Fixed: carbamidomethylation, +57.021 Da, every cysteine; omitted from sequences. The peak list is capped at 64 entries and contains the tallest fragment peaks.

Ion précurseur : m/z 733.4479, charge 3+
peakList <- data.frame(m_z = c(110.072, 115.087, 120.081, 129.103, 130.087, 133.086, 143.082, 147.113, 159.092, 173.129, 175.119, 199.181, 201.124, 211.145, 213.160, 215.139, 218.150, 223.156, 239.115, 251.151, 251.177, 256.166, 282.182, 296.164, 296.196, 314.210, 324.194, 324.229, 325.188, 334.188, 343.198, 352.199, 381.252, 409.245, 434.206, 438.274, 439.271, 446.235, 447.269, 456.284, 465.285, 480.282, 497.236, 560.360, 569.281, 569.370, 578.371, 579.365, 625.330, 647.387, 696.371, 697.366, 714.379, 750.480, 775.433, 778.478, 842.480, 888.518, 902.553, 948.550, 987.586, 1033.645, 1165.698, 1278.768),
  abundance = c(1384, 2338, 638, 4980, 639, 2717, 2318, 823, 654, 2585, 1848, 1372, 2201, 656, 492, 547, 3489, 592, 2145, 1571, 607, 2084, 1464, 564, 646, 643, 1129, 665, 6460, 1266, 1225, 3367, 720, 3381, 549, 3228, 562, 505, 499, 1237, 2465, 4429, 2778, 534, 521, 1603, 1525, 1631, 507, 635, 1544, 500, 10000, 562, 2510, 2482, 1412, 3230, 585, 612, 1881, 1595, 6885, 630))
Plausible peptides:
#1 [Carbamyl]-VISLLLTHLPLLKPGNLDAK, probability 99%
Modified residues: carbamylation on the N-terminus
Precursor mass error: +0.9 ppm
Matched intensity: 63%
Taxon: Homo sapiens
Neutral mass: 2197.322 Da
Residues the ladder does not order: L6-L9, P10-L12, P14-D18
Annotation: 110.072 [imm(H)], 115.087 [a1], 129.103 [y1-18], 130.087 [y1-17], 143.082 [b1], 147.113 [y1], 201.124 [y2-17], 211.145 [int. LP], 215.139 [int. LT], 218.150 [y2], 223.156 [int. HL-28], 239.115 [int. TH], 251.151 [int. HL], 256.166 [b2], 296.196 [int. ISL-18], 314.210 [int. ISL], 324.229 [int. LPL], 325.188 [b3-18], 334.188 [int. LTH-18], 343.198 [b3], 352.199 [int. LTH], 438.274 [b4-18], 456.284 [b4], 465.285 [int. LLTH], 497.236 [int. PGNLD], 569.370 [b5], 696.371 [y7-18], 714.379 [y7], 842.480 [y8], 902.553 [b8-18], 1033.645 [b9], 1165.698 [y11]

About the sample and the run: The sample derives from Homo sapiens. The digesting enzyme was trypsin. Precursor fragmentation: HCD.